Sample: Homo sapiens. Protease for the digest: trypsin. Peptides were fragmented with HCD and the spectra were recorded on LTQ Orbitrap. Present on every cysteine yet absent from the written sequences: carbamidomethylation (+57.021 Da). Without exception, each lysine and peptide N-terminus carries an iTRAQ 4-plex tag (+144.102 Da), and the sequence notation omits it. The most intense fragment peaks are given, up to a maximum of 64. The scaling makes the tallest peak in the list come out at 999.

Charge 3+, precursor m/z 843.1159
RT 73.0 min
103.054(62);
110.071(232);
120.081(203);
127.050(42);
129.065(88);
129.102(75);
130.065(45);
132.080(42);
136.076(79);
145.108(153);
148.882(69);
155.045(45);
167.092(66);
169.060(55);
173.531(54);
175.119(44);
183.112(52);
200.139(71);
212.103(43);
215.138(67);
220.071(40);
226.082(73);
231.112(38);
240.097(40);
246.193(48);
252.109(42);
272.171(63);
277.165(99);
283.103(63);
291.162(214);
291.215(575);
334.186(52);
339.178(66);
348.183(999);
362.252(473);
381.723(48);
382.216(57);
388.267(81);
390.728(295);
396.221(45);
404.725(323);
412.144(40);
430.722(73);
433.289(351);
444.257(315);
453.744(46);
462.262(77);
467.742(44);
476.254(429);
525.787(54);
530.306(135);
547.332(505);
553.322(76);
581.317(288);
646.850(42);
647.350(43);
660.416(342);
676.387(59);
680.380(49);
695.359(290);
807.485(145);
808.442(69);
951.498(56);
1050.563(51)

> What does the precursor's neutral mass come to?
2526.326 Da [(m/z − 1.00728) × 3].

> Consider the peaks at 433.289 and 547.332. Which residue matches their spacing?
It works out to 114.043, which fits asparagine (N) (residue mass 114.043).

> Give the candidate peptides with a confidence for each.
LGEHNIE(me)VLEGNEQFINAAK [90%]

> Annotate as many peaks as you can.
m/z 110.071: Imm-H
m/z 120.081: Imm-F
m/z 145.108: cleaved tag
m/z 252.109: internal-HN
m/z 291.162: b4^2
m/z 291.215: y1
m/z 339.178: b5-H2O^2
m/z 348.183: b5^2
m/z 362.252: y2
m/z 404.725: b6^2
m/z 433.289: y3
m/z 444.257: b3
m/z 467.742: b7-NH3^2
m/z 476.254: b7^2
m/z 525.787: b8^2
m/z 530.306: y4-NH3
m/z 547.332: y4
m/z 553.322: a4
m/z 581.317: b4
m/z 646.850: b10^2
m/z 647.350: b10^2 13C
m/z 660.416: y5
m/z 695.359: b5
m/z 807.485: y6
m/z 808.442: b6
m/z 951.498: b7
m/z 1050.563: b8